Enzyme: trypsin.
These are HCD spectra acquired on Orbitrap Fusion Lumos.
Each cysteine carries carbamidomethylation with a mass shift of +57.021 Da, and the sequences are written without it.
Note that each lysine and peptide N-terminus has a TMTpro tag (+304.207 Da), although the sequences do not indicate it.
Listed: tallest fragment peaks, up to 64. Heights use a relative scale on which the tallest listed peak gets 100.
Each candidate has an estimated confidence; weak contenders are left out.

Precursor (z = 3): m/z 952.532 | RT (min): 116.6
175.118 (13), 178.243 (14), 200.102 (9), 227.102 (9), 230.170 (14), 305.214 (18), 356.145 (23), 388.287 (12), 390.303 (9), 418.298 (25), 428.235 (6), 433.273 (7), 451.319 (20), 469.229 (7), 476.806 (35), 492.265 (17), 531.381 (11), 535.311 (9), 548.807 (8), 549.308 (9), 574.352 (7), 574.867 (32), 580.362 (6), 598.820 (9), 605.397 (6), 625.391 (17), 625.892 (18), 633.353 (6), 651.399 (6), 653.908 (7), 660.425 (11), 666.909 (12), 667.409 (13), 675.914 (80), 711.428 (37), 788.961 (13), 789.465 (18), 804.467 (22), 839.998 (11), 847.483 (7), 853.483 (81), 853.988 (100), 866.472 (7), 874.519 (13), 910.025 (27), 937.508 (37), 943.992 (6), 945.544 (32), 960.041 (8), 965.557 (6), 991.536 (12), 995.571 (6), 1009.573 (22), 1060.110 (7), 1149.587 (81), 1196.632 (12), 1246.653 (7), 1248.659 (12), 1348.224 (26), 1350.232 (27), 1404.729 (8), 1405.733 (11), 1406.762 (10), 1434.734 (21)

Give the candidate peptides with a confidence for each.
LIEVDKDWVPDAAGTSLYVR, probability 99%

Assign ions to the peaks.
* 175.118 = y1
* 200.102 = internal-AAG
* 305.214 = whole tag
* 390.303 = a1
* 418.298 = b1
* 531.381 = b2
* 653.908 = b6++
* 660.425 = b3
* 711.428 = b7++
* 804.467 = b8++
* 866.472 = y8
* 874.519 = b5
* 937.508 = y9
* 960.041 = b11++
* 991.536 = y15++
* 1149.587 = y11
* 1248.659 = y12
* 1434.734 = y13

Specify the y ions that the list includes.
y1, y8, y9, y11, y12, y13 and y15.

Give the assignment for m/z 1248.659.
Peak m/z 1248.659 -> y12: the last 12 residues (VPDAAGTSLYVR), charge 1+.